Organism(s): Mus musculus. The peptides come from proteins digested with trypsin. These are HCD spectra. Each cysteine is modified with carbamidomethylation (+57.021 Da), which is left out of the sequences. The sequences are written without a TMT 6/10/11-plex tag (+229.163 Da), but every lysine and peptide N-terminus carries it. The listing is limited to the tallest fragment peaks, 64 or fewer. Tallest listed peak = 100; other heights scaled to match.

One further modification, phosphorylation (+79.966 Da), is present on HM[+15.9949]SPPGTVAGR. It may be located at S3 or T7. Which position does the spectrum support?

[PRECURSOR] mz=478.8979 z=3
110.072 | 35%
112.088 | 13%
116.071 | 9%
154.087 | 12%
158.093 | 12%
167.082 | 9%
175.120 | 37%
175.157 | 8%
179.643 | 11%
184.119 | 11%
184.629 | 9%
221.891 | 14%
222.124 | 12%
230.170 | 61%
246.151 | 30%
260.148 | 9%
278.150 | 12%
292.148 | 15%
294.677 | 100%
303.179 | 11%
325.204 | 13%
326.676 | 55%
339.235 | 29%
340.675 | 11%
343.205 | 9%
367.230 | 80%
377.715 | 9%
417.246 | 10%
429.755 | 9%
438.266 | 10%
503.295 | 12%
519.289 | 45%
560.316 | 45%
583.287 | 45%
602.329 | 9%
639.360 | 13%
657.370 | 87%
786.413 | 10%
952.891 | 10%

Judged by y5 at 503.295, y6 at 560.316 and y7 at 657.370, the fit is to S3 and not to T7. Assigned site S3: HM[+15.9949]S[+79.9663]PPGTVAGR.

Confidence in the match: 99%
Peaks accounted for:
175.120: y1
303.179: y3
503.295: y5
560.316: y6
657.370: y7
377.715: y8²⁺
367.230: b1
184.119: b1²⁺
158.093: y1-NH3
639.360: y7-H2O
583.287: b3-H3PO4
292.148: b3-H3PO4²⁺
340.675: b4-H3PO4²⁺
339.235: a1
110.072: imm H
112.088: imm R-NH3
230.170: cleaved tag